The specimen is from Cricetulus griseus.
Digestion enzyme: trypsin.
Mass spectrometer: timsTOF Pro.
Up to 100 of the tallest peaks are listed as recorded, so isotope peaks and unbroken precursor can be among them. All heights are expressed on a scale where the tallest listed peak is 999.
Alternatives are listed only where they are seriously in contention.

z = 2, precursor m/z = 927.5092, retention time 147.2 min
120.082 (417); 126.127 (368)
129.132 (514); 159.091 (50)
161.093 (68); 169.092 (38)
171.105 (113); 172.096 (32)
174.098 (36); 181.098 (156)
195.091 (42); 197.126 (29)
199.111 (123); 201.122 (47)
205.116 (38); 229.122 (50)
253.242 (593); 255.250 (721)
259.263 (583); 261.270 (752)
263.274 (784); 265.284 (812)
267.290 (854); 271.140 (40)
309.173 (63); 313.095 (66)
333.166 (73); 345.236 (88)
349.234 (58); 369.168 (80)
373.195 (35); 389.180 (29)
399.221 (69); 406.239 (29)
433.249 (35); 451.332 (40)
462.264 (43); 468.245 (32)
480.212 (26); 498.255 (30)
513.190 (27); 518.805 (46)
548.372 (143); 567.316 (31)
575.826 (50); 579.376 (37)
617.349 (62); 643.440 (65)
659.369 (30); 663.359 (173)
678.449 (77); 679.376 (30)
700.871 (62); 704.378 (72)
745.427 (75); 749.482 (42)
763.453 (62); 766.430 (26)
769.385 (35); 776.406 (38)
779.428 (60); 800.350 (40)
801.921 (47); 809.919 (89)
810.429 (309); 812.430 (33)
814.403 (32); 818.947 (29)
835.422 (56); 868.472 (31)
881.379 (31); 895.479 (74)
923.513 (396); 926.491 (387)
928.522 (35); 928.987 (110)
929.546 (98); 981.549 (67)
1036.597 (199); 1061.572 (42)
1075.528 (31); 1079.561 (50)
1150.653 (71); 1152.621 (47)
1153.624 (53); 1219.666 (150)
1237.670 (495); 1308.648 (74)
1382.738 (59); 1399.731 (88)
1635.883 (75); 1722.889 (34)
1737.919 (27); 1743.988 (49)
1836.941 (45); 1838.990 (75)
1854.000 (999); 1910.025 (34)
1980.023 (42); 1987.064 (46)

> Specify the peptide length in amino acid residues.
The peptide is 14 residues long.

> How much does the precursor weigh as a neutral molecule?
It is 1853.004 Da, since (m/z − 1.00728) × 2 gives that value.

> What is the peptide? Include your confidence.
(+304.21)-TQEFILNSPTVTSI
ID confidence: 0.99

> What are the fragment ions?
120.08 [imm F], 126.13 [tag reporter], 129.13 [tag reporter], 201.12 [y2-H2O+], 617.35 [y6+], 663.36 [b3+], 704.38 [y7+], 810.43 [b4+], 923.51 [b5+], 1036.60 [b6+], 1219.67 [b8-H2O+], 1237.67 [b8+], 1635.88 [b12+], 1854.00 [prec+]

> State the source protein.
Acyl-coenzyme A oxidase (Acox1, A0A8C2MAW5), residues 160 to 173 (not unique: other genes encoding it, 2).

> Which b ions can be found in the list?
b3, b4, b5, b6, b8 and b12.

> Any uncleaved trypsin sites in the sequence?
No.

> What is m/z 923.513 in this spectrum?
The peak at m/z 923.513 is assigned to b5+, which represents the first 5 residues (TQEFI), charge 1+.